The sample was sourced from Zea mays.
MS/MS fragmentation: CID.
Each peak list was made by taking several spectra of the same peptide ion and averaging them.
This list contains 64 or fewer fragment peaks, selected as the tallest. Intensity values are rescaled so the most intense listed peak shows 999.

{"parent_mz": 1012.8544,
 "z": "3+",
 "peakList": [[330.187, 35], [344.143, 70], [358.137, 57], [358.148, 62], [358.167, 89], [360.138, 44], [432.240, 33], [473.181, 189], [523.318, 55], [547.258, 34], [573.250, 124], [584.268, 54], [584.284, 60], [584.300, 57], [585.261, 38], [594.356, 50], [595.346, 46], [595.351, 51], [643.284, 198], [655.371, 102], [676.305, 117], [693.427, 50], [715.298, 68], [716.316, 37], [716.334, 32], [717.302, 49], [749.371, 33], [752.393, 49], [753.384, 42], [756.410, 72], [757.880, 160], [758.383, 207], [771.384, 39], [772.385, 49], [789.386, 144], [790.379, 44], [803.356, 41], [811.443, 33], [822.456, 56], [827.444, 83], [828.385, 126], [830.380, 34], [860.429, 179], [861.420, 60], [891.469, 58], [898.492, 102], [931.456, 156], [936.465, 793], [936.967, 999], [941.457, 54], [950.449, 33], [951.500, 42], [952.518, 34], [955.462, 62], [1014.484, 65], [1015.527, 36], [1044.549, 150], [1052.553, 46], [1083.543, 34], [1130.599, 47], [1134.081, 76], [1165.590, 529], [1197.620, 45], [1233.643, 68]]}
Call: (ac)-ATEEVAKPSPIPPYPEMILAAIEDLGDK
Confidence in the match: almost certain, 99%
Molecular formula: C137H218N30O45S
Share of listed intensity explained: 70%
Ion assignments: y4 = 432.240, y5 = 547.258, y6 = 676.305, y7 = 789.386, y8 = 860.429, y9 = 931.456, y10 = 1044.549, y14^2 = 757.880, y17^2 = 936.465, y22^2 = 1197.620, b3 = 344.143, b4 = 473.181, b6 = 643.284, b7 = 771.384, b9 = 955.462, b11 = 1165.590, y14-NH3^2 = 749.371, b7-H2O = 753.384, internal-PEM = 358.137, internal-PPY = 358.167, internal-TEE = 360.138, internal-PPYPE = 584.268, internal-PEMIL = 584.300, internal-PPYPEM = 715.298, y14^2 M+1 = 758.383, y7 M+1 = 790.379, y8 M+1 = 861.420, y17^2 M+1 = 936.967